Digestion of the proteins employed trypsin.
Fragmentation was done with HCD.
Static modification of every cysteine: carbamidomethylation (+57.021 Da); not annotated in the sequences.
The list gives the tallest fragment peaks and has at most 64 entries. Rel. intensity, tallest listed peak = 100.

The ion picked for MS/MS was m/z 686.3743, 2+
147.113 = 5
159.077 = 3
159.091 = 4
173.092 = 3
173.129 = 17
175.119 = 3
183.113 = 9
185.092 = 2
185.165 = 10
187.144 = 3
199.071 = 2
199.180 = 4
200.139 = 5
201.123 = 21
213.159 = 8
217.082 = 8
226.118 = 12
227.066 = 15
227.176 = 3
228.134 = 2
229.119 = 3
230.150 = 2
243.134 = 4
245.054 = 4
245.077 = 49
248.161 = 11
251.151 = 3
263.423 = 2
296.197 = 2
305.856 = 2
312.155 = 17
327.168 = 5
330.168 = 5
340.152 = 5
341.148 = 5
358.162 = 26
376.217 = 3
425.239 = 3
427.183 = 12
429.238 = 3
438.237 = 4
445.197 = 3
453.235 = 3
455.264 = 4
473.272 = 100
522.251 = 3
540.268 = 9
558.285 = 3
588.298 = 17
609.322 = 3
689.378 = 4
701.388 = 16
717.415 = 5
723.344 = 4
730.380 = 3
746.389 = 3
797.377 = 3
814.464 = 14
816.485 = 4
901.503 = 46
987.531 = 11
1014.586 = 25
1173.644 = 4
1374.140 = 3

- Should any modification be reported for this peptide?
  No modifications to list.

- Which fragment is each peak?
  - 147.11: y1 +K
- 248.16: y2 +T
- 376.22: y3 +Q
- 473.27: y4 +P
- 588.30: y5 +D
- 701.39: y6 +L
- 814.46: y7 +L
- 901.50: y8 +S
- 1014.59: y9 +L
- 245.08: b2 +ED
- 358.16: b3 +I
- 558.29: b5 +LS
- 230.15: y2-H2O
- 455.26: y4-H2O
- 227.07: b2-H2O
- 340.15: b3-H2O
- 453.24: b4-H2O
- 540.27: b5-H2O
- 217.08: a2
- 330.17: a3
- 173.13: internal LS-CO
- 183.11: internal LS-H2O
- 199.18: internal IL-CO
- 201.12: internal LS
- 226.12: internal PQ
- 227.18: internal IL
- 229.12: internal DI
- 327.17: internal PQT
- 341.15: internal DPQ
- 429.24: internal DILS

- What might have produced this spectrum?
  EDILSLLDPQTK - 0.99

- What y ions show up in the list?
  y1, y2, y3, y4, y5, y6, y7, y8 and y9.